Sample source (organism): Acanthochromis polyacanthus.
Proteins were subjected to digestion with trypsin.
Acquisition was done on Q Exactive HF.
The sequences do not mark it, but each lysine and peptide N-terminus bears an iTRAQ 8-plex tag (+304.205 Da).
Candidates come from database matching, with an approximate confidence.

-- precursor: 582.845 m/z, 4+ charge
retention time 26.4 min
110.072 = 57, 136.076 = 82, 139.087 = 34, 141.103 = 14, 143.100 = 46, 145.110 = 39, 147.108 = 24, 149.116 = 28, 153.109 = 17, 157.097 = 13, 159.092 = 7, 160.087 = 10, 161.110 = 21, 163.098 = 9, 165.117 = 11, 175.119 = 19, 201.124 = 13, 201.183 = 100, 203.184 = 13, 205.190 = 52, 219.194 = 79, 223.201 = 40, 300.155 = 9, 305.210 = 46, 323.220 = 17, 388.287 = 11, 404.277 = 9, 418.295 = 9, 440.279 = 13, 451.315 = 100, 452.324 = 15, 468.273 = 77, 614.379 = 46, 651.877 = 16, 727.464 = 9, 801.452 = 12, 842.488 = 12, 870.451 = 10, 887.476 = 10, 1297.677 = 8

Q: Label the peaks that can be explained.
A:
Y immonium	136.076
internal LAD	300.155
cleaved tag	305.210
a1	440.279
y1	451.315
b1	468.273
y2	614.379
b6++	651.877
y3	727.464
b9++	801.452
y4	842.488
b5	870.451

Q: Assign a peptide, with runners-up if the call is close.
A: YISSDKLADLYK
Match confidence: 99%

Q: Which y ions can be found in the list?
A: y1, y2, y3 and y4.

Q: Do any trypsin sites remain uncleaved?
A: 1 skipped, after K6.

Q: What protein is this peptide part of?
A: phosphopyruvate hydratase (A0A3Q1GHD0), residues 293 to 304; the same sequence is also encoded elsewhere (other genes: 3).